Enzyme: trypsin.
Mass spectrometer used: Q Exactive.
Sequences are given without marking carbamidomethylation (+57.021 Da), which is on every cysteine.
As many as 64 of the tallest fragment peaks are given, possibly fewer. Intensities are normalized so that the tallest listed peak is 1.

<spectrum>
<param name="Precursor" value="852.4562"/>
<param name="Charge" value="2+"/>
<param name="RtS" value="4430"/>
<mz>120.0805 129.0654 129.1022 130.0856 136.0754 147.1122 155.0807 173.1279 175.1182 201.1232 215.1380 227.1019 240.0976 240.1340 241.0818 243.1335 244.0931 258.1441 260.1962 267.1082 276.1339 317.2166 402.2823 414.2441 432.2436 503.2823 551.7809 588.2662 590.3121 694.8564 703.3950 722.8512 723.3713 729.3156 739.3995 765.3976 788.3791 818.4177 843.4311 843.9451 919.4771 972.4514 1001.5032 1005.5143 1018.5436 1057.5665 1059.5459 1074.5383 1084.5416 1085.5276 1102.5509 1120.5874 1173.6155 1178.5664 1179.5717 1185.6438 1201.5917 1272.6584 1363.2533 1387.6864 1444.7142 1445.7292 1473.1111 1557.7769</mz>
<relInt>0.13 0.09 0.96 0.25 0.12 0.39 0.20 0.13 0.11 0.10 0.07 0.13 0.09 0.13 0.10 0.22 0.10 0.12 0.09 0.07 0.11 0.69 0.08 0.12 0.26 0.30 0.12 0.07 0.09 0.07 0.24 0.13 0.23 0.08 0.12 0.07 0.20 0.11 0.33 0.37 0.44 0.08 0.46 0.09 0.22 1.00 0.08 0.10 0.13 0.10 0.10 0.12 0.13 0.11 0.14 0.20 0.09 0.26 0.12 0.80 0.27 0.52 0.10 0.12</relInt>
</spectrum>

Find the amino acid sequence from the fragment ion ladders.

In neutral form, the 2+ precursor at m/z 852.4562 has a mass of 1702.898 Da.

Take water plus a proton (19.018) as the start and read the y series from the C-terminus:
y1 147.1122: +128.0944 = K
y2 260.1962: +113.0840 = L/I
y3 317.2166: +57.0204 = G
y4 432.2436: +115.0270 = D
y5 503.2823: +71.0387 = A
y7 703.3950: +200.1127 = a gap (could be L/I + S, or T + V, in either order)
y8 818.4177: +115.0227 = D
From the last y ion to the intact peptide (MH+): 885.49 = an unread stretch

Take a proton (1.007) as the start and read the b series from the N-terminus:
b(n) 414.2441: +413.2368 = an unread stretch
b(n) 739.3995: +325.1554 = an unread stretch
b(n) 1001.5032: +262.1037 = a gap (could be D + F, in either order)
b(n) 1102.5509: +101.0477 = T
b(n) 1272.6584: +170.1075 = a gap (could be A + V, or G + L/I, in either order)
b(n) 1387.6864: +115.0280 = D
b(n) 1444.7142: +57.0278 = G
What remains between the final b ion and the whole peptide (MH+, less water)? 241.18 = a gap (could be K + L/I, in either order)

b 739.3995 plus y 818.4177 differs from the neutral mass plus two protons by 147.10 = F
b 1102.5509 plus y 503.2823 differs from the neutral mass plus two protons by 99.08 = V

Result: {413.2368}{325.1554}FDTVADGLK, incomplete where a mass is shown. I and L are not distinguished.

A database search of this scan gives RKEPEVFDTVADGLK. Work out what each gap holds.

RKE accounts for the 413.2368 gap (calc. 413.239).
PEV accounts for the 325.1554 gap (calc. 325.164).
The peptide's calculated mass is 1702.889 Da.

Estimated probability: 0.99
Interpreted peaks: y1 +K (147.1122) | y2 +L (260.1962) | y3 +G (317.2166) | y4 +D (432.2436) | y5 +A (503.2823) | y7 +TV (703.3950) | y8 +D (818.4177) | b3 +RKE (414.2441) | b6 +PEV (739.3995) | b8 +FD (1001.5032) | b9 +T (1102.5509) | b9(2+) (551.7809) | b11 +VA (1272.6584) | b12 +D (1387.6864) | b13 +G (1444.7142) | b13(2+) (722.8512) | b14 +L (1557.7769) | y1-H2O (129.1022) | y1-NH3 (130.0856) | y14-H2O(2+) (765.3976) | b9-H2O (1084.5416) | b9-NH3 (1085.5276) | precursor-H2O(2+) (843.4311) | precursor-NH3(2+) (843.9451) | int(TV-CO) (173.1279) | int(TV) (201.1232) | int(EP) (227.1019) | int(KE-H2O) (240.1340) | int(ADG) (244.0931) | int(KE) (258.1441) | int(PEVFD) (588.2662) | immonium F (120.0805)